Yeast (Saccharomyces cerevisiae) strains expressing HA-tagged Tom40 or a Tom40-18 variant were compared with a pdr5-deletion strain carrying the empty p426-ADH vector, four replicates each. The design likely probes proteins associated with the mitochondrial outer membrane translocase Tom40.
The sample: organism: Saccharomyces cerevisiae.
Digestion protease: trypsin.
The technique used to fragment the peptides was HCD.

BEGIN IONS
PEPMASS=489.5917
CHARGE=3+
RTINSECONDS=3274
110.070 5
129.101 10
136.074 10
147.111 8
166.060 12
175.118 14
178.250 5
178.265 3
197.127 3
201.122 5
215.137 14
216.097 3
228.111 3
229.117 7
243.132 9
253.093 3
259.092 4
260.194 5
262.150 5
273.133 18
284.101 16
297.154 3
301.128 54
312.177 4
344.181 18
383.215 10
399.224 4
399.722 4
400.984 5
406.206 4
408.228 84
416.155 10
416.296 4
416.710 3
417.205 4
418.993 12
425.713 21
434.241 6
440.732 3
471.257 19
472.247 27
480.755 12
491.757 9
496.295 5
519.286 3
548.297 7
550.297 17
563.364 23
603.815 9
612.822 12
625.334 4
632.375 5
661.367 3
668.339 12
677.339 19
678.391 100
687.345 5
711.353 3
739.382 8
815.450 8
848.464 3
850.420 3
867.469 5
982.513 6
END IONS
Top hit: IEEIDKNEIAHR
How sure: 99%
Modified residues: none | Theoretical neutral mass: 1465.7525 Da | Intensity explained: 27% | Backbone bonds with an ion: 11 of 11 | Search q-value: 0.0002 | Observed mass: 1465.753 Da
Annotation: y11 2+ at 677.339 | int. IDKN at 471.257 | a3 at 344.181 | a2 at 215.137 | y1 at 175.118 | y11-H2O 2+ at 668.339 | y10 2+ at 612.822 | y3 at 383.215 | b2 at 243.132 | y8 2+ at 491.757 | y10-H2O 2+ at 603.815 | y6 at 739.382 | y9 2+ at 548.297 | y7 2+ at 434.241 | y8 at 982.513 | imm. H at 110.070 | y7 at 867.469 | y4 at 496.295 | y5 at 625.334 | y2 at 312.177 | b6-NH3 at 711.353